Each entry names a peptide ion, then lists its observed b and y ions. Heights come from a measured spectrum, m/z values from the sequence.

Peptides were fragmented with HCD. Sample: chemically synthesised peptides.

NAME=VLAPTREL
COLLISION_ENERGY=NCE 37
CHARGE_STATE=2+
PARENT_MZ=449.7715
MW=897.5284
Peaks
132.102=2 <y1>
213.160=50 <b2>
261.145=1 <y2>
284.197=2 <b3>
308.177=28 <y5++>
384.224=2 <b7++>
417.246=6 <y3>
518.293=25 <y4>
615.346=84 <y5>
686.383=100 <y6>
799.467=19 <y7>

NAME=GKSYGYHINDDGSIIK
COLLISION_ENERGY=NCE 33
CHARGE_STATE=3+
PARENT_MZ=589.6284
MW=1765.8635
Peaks
147.113=60 <y1>
186.124=61 <b2>
260.197=38 <y2>
397.185=22 <b7++>
517.334=16 <y5>
556.291=37 <y10++>
632.361=19 <y6>
656.304=16 <b6>
666.333=21 <y12++>
747.865=35 <y13++>
791.381=100 <y14++>
861.431=33 <y8>
974.515=25 <y9>
1394.597=18 <b13>

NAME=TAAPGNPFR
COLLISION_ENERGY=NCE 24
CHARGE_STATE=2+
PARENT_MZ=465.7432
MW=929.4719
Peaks
173.092=50 <b2>
175.119=1 <y1>
244.129=27 <b3>
341.182=1 <b4>
344.182=84 <y6++>
379.701=47 <y7++>
419.240=7 <y3>
512.246=1 <b6>
533.283=3 <y4>
590.305=11 <y5>
687.357=100 <y6>
758.394=30 <y7>
829.432=2 <y8>

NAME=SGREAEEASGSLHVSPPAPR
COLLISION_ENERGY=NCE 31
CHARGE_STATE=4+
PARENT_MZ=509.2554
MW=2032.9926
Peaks
145.061=5 <b2>
175.119=6 <y1>
220.634=2 <y4++>
251.124=5 <b5++>
269.161=18 <y5++>
272.172=11 <y2>
301.162=6 <b3>
312.677=1 <y6++>
315.646=14 <b6++>
343.209=5 <y3>
380.167=19 <b7++>
415.686=4 <b8++>
430.204=10 <b4>
430.741=40 <y8++>
440.262=33 <y4>
487.283=5 <y9++>
501.242=37 <b5>
530.799=9 <y10++>
537.314=66 <y5>
559.309=35 <y11++>
602.825=90 <y12++>
624.346=100 <y6>
630.284=70 <b6>
638.344=39 <y13++>
656.300=7 <b13++>
702.865=12 <y14++>
723.415=54 <y7>
749.350=5 <b15++>
759.327=63 <b7>
767.386=1 <y15++>
830.364=16 <b8>
860.474=29 <y8>
973.558=2 <y9>

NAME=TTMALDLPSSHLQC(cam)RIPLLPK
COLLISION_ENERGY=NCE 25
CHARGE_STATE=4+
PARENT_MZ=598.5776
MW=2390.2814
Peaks
147.113=2 <y1>
203.103=57 <b2>
244.166=13 <y2>
334.143=7 <b3>
357.250=1 <y3>
405.180=11 <b4>
458.939=1 <y11+++>
487.950=1 <y12+++>
516.961=1 <y13+++>
518.264=3 <b5>
549.312=38 <y14+++>
562.834=2 <y9++>
567.386=1 <y5>
587.006=49 <y15+++>
619.376=3 <y10++>
625.349=29 <y16+++>
633.291=5 <b6>
663.043=57 <y17+++>
686.722=72 <y18+++>
687.906=4 <y11++>
730.403=100 <y19+++>
746.375=1 <b7>
764.085=7 <y20+++>
774.938=9 <y13++>
823.464=77 <y14++>
880.006=12 <y15++>
937.519=18 <y16++>
994.062=7 <y17++>
1029.580=3 <y18++>

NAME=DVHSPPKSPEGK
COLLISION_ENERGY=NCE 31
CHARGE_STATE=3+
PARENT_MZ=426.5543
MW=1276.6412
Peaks
147.113=42 <y1>
204.134=76 <y2>
215.618=34 <y4++>
420.235=44 <y8++>
430.230=76 <y4>
439.194=40 <b4>
517.262=100 <y5>
532.280=33 <y10++>
742.409=47 <y7>
839.462=28 <y8>

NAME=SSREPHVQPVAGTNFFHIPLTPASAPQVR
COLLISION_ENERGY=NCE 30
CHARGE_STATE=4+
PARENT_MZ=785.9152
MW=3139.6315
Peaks
175.119=4 <y1>
250.153=1 <y4++>
274.187=1 <y2>
331.172=2 <b3>
347.667=26 <b6++>
397.201=15 <b7++>
413.233=4 <y8++>
460.215=14 <b4>
461.230=41 <b8++>
463.756=2 <y9++>
499.299=6 <y4>
509.757=4 <b9++>
536.602=1 <b15+++>
557.268=2 <b5>
559.291=5 <b10++>
568.825=3 <y11++>
570.336=3 <y5>
594.810=5 <b11++>
623.320=3 <b12++>
631.311=15 <b17+++>
657.368=6 <y6>
669.006=3 <b18+++>
673.844=3 <b13++>
694.327=16 <b6>
728.405=4 <y7>
730.866=27 <b14++>
793.395=15 <b7>
804.400=31 <b15++>
825.458=34 <y8>
877.934=24 <b16++>
921.454=20 <b8>
926.505=8 <y9>
946.464=6 <b17++>
956.491=1 <b27+++>
977.021=2 <y18++>
989.514=1 <b28+++>
989.530=1 <y27+++>
1003.006=3 <b18++>
1012.539=2 <y19++>
1018.506=1 <b9>
1039.589=4 <y10>
1110.600=8 <y21++>
1117.575=2 <b10>
1136.642=100 <y11>
1188.612=1 <b11>
1249.726=5 <y12>
1386.785=2 <y13>
1460.724=1 <b14>

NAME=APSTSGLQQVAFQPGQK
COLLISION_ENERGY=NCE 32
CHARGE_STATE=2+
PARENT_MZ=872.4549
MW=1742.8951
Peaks
169.097=6 <b2>
332.193=7 <y3>
429.246=100 <y4>
614.314=9 <b7>
704.373=23 <y6>
775.410=26 <y7>
874.478=15 <y8>
1002.537=11 <y9>
1130.595=9 <y10>
1187.605=9 <b12>
1300.701=13 <y12>

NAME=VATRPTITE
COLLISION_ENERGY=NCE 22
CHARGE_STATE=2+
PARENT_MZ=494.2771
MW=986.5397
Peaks
148.060=50 <y1>
171.113=24 <b2>
249.108=100 <y2>
272.160=2 <b3>
313.685=1 <b6++>
362.192=2 <y3>
370.227=6 <b7++>
409.224=1 <y7++>
420.751=46 <b8++>
428.262=9 <b4>
444.743=1 <y8++>
525.314=1 <b5>
560.293=5 <y5>
626.362=4 <b6>
716.394=1 <y6>
739.446=43 <b7>
817.441=17 <y7>
840.494=21 <b8>
888.479=5 <y8>